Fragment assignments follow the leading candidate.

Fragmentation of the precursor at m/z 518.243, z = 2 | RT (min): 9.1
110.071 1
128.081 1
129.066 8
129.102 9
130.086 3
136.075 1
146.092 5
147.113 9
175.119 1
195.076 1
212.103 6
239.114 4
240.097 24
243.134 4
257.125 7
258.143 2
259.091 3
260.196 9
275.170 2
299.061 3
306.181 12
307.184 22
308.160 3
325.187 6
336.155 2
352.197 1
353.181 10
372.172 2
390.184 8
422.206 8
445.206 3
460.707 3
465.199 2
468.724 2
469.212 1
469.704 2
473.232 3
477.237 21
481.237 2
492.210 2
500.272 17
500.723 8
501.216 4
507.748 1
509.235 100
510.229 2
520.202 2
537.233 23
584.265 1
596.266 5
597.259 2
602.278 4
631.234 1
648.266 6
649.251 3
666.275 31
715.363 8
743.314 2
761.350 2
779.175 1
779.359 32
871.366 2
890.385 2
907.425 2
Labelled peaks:
* 147.113 = y1
* 275.170 = y2
* 422.206 = y3
* 537.233 = y4
* 666.275 = y5
* 779.359 = y6
* 390.184 = y6++
* 907.425 = y7
* 257.125 = b2
* 129.102 = y1-H2O
* 130.086 = y1-NH3
* 258.143 = y2-NH3
* 473.232 = y4-CH4SO
* 520.202 = y4-NH3
* 602.278 = y5-CH4SO
* 648.266 = y5-H2O
* 649.251 = y5-NH3
* 715.363 = y6-CH4SO
* 761.350 = y6-H2O
* 890.385 = y7-NH3
* 445.206 = y7-H2O++
* 239.114 = b2-H2O
* 240.097 = b2-NH3
* 352.197 = b3-H2O
* 353.181 = b3-NH3
* 481.237 = b4-H2O
* 596.266 = b5-H2O
* 871.366 = b7-H2O
* 509.235 = precursor-H2O++
* 243.134 = internal LE
Putative peptide: QQLEDM[+15.9949]QK
P(correct): 99%
Molecular formula: C41H70N12O17S
Theoretical neutral mass: 1034.4703 Da
Intensity explained: 67%
Bonds covered: 7 of 7
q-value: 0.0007
Order not fixed by the main ion series: none

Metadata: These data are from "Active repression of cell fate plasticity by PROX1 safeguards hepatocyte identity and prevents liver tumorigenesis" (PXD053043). Sample source (organism): Mus musculus. Digestion enzyme: trypsin. Measured on Orbitrap Exploris 480 (HCD).